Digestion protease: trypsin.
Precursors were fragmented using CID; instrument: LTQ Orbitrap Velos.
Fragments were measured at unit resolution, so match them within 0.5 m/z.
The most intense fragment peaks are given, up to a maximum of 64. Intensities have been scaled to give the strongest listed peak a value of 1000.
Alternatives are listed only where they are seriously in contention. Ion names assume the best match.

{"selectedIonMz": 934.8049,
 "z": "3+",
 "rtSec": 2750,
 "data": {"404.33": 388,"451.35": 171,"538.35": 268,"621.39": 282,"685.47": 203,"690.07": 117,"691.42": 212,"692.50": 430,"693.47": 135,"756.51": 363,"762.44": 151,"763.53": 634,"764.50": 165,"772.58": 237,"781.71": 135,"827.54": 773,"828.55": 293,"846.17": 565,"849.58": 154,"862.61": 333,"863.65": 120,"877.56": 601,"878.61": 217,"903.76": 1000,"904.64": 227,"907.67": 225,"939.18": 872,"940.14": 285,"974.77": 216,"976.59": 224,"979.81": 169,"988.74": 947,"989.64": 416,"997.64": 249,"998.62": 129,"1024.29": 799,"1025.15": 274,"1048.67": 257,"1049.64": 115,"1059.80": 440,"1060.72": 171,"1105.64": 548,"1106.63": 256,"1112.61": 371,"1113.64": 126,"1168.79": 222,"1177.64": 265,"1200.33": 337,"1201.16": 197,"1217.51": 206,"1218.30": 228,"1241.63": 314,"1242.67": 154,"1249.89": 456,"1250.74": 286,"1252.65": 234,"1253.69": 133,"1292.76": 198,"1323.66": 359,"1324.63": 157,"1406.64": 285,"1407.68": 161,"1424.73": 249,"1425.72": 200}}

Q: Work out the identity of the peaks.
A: 451.35 [y1 +K[iTRAQ8plex]]; 538.35 [y2 +S]; 685.47 [y3 +M[Oxidation]]; 756.51 [y4 +A]; 827.54 [y5 +A]; 997.64 [y7 +AV]; 1112.61 [y8 +D]; 1241.63 [y9 +E]; 621.39 [y9 2+]; 690.07 [y10 2+ +H]; 849.58 [y13 2+ +FAT]; 1200.33 [y20 2+]; 404.33 [b1 +[iTRAQ8plex]-V]; 691.42 [b4 +TGE]; 762.44 [b5 +A]; 877.56 [b6 +D]; 976.59 [b7 +V]; 1105.64 [b8 +E]; 1252.65 [b9 +F]; 1323.66 [b10 +A]; 1424.73 [b11 +T]; 781.71 [b12 2+ +H]; 846.17 [b13 2+ +E]; 903.76 [b14 2+ +D]; 939.18 [b15 2+ +A]; 988.74 [b16 2+ +V]; 1024.29 [b17 2+ +A]; 1059.80 [b18 2+ +A]; 772.58 [b12-H2O 2+]; 828.55 [y5 isotope]; 878.61 [b6 isotope]; 998.62 [y7 isotope]; 1106.63 [b8 isotope]; 1113.64 [y8 isotope]; 1242.67 [y9 isotope]; 1253.69 [b9 isotope]; 1324.63 [b10 isotope]; 1425.72 [b11 isotope]

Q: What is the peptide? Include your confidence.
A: [iTRAQ8plex]-VTGEADVEFATHEDAVAAM[Oxidation]SK[iTRAQ8plex] (confidence 99%)

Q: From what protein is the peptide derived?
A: Heterogeneous nuclear ribonucleoprotein H (Hnrnph1, Q8VHV7, Rattus norvegicus), residues 327 to 347.